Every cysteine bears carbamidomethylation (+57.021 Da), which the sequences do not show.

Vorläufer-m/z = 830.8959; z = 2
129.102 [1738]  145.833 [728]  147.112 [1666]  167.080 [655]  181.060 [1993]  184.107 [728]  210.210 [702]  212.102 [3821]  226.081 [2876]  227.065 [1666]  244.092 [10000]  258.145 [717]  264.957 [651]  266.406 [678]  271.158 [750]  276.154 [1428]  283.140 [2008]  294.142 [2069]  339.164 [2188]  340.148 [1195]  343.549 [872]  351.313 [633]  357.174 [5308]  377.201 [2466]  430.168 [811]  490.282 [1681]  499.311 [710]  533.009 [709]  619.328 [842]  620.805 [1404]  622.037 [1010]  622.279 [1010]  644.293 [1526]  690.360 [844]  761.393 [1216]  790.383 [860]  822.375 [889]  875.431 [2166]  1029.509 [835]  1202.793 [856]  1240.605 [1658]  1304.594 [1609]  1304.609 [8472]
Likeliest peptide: QDLPNAM[Oxidation]NAAEITEK
Estimated probability: 99%
Alternatives: -
Modified residues: oxidation on M7; Chemical formula: C68H113N19O27S; Error: -0.1 ppm; Bonds covered: 10 of 14; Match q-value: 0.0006; Measured neutral mass: 1659.777 Da; Residues the ladder does not order: Q1-D2, P4-M7
Fragment assignments: y1-H2O (129.102), y1 (147.112), internal PN-CO (184.107), internal PN (212.102), b2-H2O (226.081), b2-NH3 (227.065), b2 (244.092), y2-H2O (258.145), y2 (276.154), internal PNA (283.140), b3-H2O (339.164), b3-NH3 (340.148), b3 (357.174), y3 (377.201), y4 (490.282), y5 (619.328), b6-NH3 (622.279), y12-NH3²⁺ (644.293), y6 (690.360), y7 (761.393), precursor-NH3²⁺ (822.375), y8 (875.431), y10-CH4SO (1029.509), y12-CH4SO (1240.605), y12 (1304.609)

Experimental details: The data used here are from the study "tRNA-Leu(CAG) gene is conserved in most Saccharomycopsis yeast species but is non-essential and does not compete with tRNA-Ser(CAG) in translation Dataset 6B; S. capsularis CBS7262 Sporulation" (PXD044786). Sampled organism(s): Saccharomycopsis capsularis. The study asks whether the tRNA-Leu(CAG) gene retained in Saccharomycopsis yeasts is used in translation, which would give Leu at CUG codons instead of the usual Ser. This dataset holds proteomes of sporulating Saccharomycopsis capsularis strain CBS7262 cells, analysed as fractionated peptides or whole cell lysate, to check the amino acid decoded at CUG sites. Sample conditions: strain: CBS7262; material: cells; treatment: sporulation conditions; medium: YM agar; time: 24 days at 25°C. The protease used was trypsin. MS instrument: Q Exactive. The software merged each recognised isotope cluster into one peak at charge 1.